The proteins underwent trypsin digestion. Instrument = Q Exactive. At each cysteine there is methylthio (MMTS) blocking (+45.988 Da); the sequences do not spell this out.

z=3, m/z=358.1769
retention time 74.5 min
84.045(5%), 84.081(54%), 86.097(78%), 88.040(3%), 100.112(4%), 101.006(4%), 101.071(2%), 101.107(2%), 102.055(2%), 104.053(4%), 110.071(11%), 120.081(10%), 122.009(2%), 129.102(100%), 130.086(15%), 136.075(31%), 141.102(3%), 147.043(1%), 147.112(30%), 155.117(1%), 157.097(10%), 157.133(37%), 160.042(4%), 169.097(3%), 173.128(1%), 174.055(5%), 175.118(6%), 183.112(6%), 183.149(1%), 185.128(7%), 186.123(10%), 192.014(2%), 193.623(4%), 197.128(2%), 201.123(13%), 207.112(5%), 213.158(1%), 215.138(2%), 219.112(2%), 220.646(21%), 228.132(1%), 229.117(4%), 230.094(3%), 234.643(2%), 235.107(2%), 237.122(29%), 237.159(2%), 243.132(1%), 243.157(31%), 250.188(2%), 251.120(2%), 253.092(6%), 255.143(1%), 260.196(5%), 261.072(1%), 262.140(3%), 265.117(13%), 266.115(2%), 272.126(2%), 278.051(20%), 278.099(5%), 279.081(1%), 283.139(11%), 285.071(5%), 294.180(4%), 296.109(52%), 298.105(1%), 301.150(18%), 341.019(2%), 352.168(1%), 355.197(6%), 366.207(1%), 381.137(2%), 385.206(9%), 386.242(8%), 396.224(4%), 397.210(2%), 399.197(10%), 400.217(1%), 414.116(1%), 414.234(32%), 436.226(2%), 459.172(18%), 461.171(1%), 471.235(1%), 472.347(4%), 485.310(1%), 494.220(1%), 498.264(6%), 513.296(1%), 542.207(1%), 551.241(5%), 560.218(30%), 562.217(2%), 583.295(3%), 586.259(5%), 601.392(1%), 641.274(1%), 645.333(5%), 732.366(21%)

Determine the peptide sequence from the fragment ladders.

Given a precursor m/z of 358.1769 and a charge of 3+, the neutral mass equals 1071.509 Da.

Reading the y ions from the C-terminus, with water plus a proton (19.018) as the start:
y1 147.112: +128.094 = K
y2 296.109: +148.997 = C(+45.99)
y3 459.172: +163.063 = Y
y4 560.218: +101.046 = T
Remainder from the last y ion to MH+: 512.30 = a gap that this step does not resolve

Take a proton (1.007) as the start and read the b series from the N-terminus:
b2 186.123: +185.116 = possibly G + K (order not shown)
b3 301.150: +115.027 = D
b4 414.234: +113.084 = L/I
b5 513.296: +99.062 = V

Putting the steps together: [185.116]DLVTYCK. This is not a full sequence. Mass does not tell L from I, so L stands for either.

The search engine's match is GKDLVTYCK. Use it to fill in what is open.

GK accounts for the 185.116 gap (calc. 185.116).
Its calculated mass is 1071.509 Da, and the precursor gives 1071.509.

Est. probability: 0.99
Peaks accounted for: 147.112 = y1 +K, 296.109 = y2 +C, 459.172 = y3 +Y, 560.218 = y4 +T, 186.123 = b2 +GK, 301.150 = b3 +D, 414.234 = b4 +L, 513.296 = b5 +V, 129.102 = y1-H2O, 130.086 = y1-NH3, 278.099 = y2-H2O, 279.081 = y2-NH3, 542.207 = y4-H2O, 641.274 = y5-H2O, 169.097 = b2-NH3, 283.139 = b3-H2O, 396.224 = b4-H2O, 397.210 = b4-NH3, 485.310 = a5, 414.116 = int(TYC), 84.081 = immonium K-NH3, 86.097 = immonium L/I, 88.040 = immonium D, 101.107 = immonium K, 136.075 = immonium Y
Probable second peptide in the scan: GVAISFVHDK (3+), giving 157.097 = b2, 228.132 = b3, 262.140 = y2, 399.197 = y3, 498.264 = y4, 645.333 = y5, 732.366 = y6